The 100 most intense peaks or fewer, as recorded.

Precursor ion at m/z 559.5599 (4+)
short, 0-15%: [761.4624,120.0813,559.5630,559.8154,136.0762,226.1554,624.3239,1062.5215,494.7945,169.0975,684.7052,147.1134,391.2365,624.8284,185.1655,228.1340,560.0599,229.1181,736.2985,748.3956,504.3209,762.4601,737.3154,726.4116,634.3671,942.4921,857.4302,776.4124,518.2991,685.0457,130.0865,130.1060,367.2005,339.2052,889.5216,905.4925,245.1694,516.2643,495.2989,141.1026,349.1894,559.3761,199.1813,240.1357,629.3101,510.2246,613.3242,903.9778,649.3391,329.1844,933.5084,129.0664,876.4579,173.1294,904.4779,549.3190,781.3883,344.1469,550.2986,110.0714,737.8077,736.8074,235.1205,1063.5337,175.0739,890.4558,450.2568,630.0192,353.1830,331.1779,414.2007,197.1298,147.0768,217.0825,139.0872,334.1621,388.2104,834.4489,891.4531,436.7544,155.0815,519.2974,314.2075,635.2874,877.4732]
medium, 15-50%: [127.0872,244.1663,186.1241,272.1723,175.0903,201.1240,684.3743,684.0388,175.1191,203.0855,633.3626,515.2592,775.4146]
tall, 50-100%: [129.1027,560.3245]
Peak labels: [(147.1134, "y1 +K"), (244.1663, "y2 +P"), (391.2365, "y3 +F"), (504.3209, "y4 +I"), (633.3626, "y5 +E"), (761.4624, "y6 +K"), (889.5216, "y7 +Q"), (494.7945, "y8^2 +V"), (684.0388, "y17^3"), (186.1241, "b2 +GK"), (349.1894, "b3 +Y"), (834.4489, "b7"), (933.5084, "b8 +V"), (624.3239, "b11^2 +QAD"), (129.1027, "y1-H2O"), (130.0865, "y1-NH3"), (226.1554, "y2-H2O"), (436.7544, "y7-NH3^2"), (169.0975, "b2-NH3"), (331.1779, "b3-H2O"), (559.5630, "precursor^4"), (414.2007, "internal VQAD"), (518.2991, "internal KEIF"), (120.0813, "imm(F)"), (136.0762, "imm(Y)"), (130.1060, "y1-H2O 13C"), (245.1694, "y2 13C"), (495.2989, "y8^2 13C"), (519.2974, "internal KEIF 13C"), (559.8154, "precursor^4 13C"), (624.8284, "b11^2 13C"), (634.3671, "y5 13C"), (684.3743, "y17^3 13C"), (684.7052, "y17^3 13C2"), (685.0457, "y17^3 13C3"), (762.4601, "y6 13C")]
Peptide call: GKYSRLEVQADVQKEIFPK
How sure: very high, 99%
Also possible: none found
Chemical formula: C101H163N27O30 | Precursor error: +2.0 ppm | Intensity explained: 48% | From protein: E3 ubiquitin-protein ligase RNF19B (RNF19B, Q6ZMZ0) | Position in protein: 534-552 | Taxon: Homo sapiens | Neutral mass: 2234.210 Da

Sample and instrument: The material is from Homo sapiens. Protease for the digest: trypsin. The fragments were produced by HCD.